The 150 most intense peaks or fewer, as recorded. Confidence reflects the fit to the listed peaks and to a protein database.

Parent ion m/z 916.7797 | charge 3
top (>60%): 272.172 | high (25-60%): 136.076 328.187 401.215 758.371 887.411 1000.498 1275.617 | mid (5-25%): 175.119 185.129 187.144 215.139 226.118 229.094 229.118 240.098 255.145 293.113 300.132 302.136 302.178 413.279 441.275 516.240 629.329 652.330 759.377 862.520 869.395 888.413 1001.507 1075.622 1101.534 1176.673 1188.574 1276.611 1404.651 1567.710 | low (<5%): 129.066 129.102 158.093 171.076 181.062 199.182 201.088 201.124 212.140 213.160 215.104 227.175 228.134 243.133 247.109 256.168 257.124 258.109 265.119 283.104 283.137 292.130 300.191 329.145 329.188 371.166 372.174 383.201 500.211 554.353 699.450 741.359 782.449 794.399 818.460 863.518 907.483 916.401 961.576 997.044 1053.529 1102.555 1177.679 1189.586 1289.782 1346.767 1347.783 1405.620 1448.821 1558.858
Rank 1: IDVLINNAAEQYESSTIEEIDEPR
Chance of being right: 99%
Modifications: none | Chemical formula: C117H186N30O46 | Intensity explained: 78% | Bond coverage: 18 of 23 | Residues whose order the peaks leave open: I1-D2, A8-Q11
Peak identities: 175.119 -> y1, 272.172 -> y2, 401.215 -> y3, 516.240 -> y4, 629.329 -> y5, 758.371 -> y6, 887.411 -> y7, 1000.498 -> y8, 1101.534 -> y9, 1188.574 -> y10, 1275.617 -> y11, 1404.651 -> y12, 1567.710 -> y13, 229.118 -> b2, 328.187 -> b3, 441.275 -> b4, 554.353 -> b5, 782.449 -> b7, 158.093 -> y1-NH3, 255.145 -> y2-NH3, 383.201 -> y3-H2O, 869.395 -> y7-H2O, 907.483 -> b9-NH3, 201.124 -> a2, 300.191 -> a3, 413.279 -> a4, 187.144 -> int(TI-CO), 199.182 -> int(LI-CO), 201.088 -> int(AE), 213.160 -> int(VL), 215.104 -> int(DV), 215.139 -> int(TI), 227.175 -> int(LI), 228.134 -> int(IN), 229.094 -> int(NN), 240.098 -> int(EQ-H2O), 243.133 -> int(IE), 257.124 -> int(NAA), 258.109 -> int(EQ), 265.119 -> int(YE-CO), 292.130 -> int(QY), 293.113 -> int(YE), 300.132 -> int(NNA), 329.145 -> int(AEQ), 371.166 -> int(NNAA), 372.174 -> int(IEE), 136.076 -> immonium Y, 329.188 -> b3 iso1, 759.377 -> y6 iso1, 888.413 -> y7 iso1, 1001.507 -> y8 iso1, 1189.586 -> y10 iso1, 1276.611 -> y11 iso1

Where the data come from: Species: Arabidopsis thaliana. The study follows Arabidopsis seed germination over 72 hours, from dry seed through 24, 36, 48, 60 and 72 hours after imbibition. It focuses on the heat-stable proteome, including late embryogenesis abundant proteins, alongside primary metabolites. Three biological replicates per time point were used for proteomics. Recorded for this sample: strain: Col-0; genotype: wild type; extract: heat-stable protein fraction. Protein digestion was performed with trypsin. Peptides were fragmented with HCD and the spectra were recorded on Q Exactive HF.